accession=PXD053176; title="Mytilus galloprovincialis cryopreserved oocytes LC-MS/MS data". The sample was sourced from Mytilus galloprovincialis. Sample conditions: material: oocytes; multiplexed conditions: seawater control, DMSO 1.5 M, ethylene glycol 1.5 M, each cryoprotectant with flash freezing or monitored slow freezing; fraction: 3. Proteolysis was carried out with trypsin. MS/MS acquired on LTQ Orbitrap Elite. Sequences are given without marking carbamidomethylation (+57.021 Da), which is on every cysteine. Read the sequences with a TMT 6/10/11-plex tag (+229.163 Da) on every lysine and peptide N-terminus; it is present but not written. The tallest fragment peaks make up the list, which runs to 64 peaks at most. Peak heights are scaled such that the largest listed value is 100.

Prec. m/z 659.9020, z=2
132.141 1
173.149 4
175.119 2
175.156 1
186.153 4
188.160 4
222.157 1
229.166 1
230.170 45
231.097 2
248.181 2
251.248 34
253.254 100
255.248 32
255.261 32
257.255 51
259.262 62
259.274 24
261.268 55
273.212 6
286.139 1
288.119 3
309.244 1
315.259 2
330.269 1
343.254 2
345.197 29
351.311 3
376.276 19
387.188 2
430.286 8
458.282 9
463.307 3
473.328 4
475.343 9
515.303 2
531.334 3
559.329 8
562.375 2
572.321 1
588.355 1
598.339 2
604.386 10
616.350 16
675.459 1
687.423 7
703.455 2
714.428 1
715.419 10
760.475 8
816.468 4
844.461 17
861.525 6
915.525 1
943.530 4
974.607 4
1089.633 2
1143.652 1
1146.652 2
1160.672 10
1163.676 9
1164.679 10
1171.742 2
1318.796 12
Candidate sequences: {"DLTGVEVK": "firm"}
PTMs: only the fixed ones; Molecular formula: C53[13C]8H105N11[15N]2O18; Calculated mass: 1317.7910 Da; Mass error: -1.1 ppm; Backbone bonds with an ion: 7 of 7
Fragment annotation:
intact tag 230.17
b1 345.20
y1 376.28
b6 844.46
b4 616.35
precursor 1318.80
b5 715.42
y3 604.39
b2 458.28
y2 475.34
b3 559.33
a2 430.29
y5 760.48
a5 687.42
y6 861.53
y7 974.61
a6 816.47
b7 943.53
a3 531.33
y4 703.46
b4-H2O 598.34
TGVE internal 387.19
a4 588.36
GVE internal 286.14